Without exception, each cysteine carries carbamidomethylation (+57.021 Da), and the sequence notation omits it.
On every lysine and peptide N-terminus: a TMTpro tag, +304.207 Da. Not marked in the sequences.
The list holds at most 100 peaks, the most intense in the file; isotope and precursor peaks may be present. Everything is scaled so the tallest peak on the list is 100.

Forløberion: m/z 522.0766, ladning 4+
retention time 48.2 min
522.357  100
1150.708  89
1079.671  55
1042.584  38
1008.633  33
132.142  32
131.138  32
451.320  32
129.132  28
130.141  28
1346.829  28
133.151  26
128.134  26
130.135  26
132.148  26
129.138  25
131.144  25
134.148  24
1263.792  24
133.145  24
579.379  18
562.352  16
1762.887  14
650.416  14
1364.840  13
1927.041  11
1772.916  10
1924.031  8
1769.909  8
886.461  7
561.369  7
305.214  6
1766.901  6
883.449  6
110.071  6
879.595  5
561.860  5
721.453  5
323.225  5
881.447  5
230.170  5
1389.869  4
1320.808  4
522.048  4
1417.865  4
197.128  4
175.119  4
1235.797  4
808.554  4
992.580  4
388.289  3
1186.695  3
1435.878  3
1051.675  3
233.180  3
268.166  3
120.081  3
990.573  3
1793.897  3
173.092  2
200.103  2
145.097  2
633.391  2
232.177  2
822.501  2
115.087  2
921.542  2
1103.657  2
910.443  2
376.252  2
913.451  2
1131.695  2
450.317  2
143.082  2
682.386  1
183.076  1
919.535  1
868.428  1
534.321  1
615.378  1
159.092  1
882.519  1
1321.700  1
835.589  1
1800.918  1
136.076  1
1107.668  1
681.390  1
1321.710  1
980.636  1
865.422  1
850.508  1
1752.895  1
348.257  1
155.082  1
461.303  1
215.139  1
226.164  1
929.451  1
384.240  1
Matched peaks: 1150.708 b6 | 1079.671 b5 | 1008.633 b4 | 132.142 reporter | 131.138 reporter | 451.320 y1 | 129.132 reporter | 130.141 reporter | 1346.829 b8-H2O | 133.151 reporter | 128.134 reporter | 130.135 reporter | 132.148 reporter | 129.138 reporter | 131.144 reporter | 134.148 reporter | 1263.792 b7 | 133.145 reporter | 579.379 y2 | 562.352 y2-NH3 | 650.416 y3 | 1364.840 b8 | 561.369 y2-H2O | 305.214 cleaved tag | 879.595 b3 | 721.453 y4 | 1417.865 b9-H2O | 197.128 int. LT-H2O | 1235.797 a7 | 808.554 b2 | 1435.878 b9 | 1051.675 a5 | 173.092 int. TA | 200.103 int. AQ | 145.097 int. TA-CO | 633.391 y3-NH3 | 822.501 y5 | 115.087 int. AA-CO | 376.252 b1 | 143.082 int. AA | 980.636 a4 | 348.257 a1 | 155.082 int. TA-H2O | 215.139 int. LT | 226.164 y1^2
Putative peptide: AKAEAALTAAQK (99%)
Share of listed intensity explained: 69%
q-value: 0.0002
Observed mass: 2084.277 Da
Order taken from the database: none

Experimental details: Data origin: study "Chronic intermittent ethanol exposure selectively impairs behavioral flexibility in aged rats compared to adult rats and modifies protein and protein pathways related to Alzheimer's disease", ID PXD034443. The sample comes from Rattus norvegicus. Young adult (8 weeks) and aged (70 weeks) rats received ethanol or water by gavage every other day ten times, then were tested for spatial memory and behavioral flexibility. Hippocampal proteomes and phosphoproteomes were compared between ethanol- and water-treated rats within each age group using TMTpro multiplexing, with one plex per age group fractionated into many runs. Proteins were digested with trypsin. Instrument: Q Exactive HF.